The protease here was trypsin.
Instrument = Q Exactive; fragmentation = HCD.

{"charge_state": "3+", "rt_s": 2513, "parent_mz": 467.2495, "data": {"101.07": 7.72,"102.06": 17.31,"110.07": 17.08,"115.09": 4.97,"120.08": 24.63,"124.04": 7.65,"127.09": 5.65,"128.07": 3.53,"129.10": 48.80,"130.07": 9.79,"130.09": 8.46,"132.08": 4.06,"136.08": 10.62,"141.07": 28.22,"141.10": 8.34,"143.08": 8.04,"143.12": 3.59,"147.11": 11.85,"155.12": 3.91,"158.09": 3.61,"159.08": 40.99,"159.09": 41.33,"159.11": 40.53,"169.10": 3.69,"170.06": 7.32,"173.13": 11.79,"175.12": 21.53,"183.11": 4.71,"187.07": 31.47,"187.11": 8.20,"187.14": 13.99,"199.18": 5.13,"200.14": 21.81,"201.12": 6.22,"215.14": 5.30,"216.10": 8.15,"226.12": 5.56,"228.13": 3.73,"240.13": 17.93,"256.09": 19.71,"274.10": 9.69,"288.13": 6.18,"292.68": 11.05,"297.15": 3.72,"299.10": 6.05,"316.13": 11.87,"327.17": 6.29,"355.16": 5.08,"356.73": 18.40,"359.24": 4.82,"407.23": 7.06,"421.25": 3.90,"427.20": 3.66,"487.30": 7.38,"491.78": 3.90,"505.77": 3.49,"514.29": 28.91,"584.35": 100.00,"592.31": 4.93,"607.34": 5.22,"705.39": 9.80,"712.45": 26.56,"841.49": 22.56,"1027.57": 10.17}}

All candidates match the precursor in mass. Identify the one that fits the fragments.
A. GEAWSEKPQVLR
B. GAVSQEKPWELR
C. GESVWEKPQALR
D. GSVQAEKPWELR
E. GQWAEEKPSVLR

C, peptide GESVWEKPQALR. The matched b and y ions number 3 for A, 2 for B, 14 for C, 1 for D and 1 for E.

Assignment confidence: 99%
Ion assignments:
- 101.07: Imm-Q
- 102.06: Imm-E
- 158.09: y1-NH3
- 159.08: a2
- 159.09: Imm-W
- 159.11: int(SV-CO)
- 169.10: int(SV-H2O)
- 175.12: y1
- 187.07: b2
- 187.11: int(SV)
- 226.12: int(PQ)
- 256.09: b3-H2O
- 274.10: b3
- 288.13: int(WE-CO)
- 292.68: y5 2+
- 297.15: int(PQA)
- 316.13: int(WE)
- 355.16: b4-H2O
- 356.73: y6 2+
- 359.24: y3
- 421.25: y7 2+
- 487.30: y4
- 505.77: y8-NH3 2+
- 514.29: y8 2+
- 584.35: y5
- 607.34: y10 2+
- 712.45: y6
- 841.49: y7
- 1027.57: y8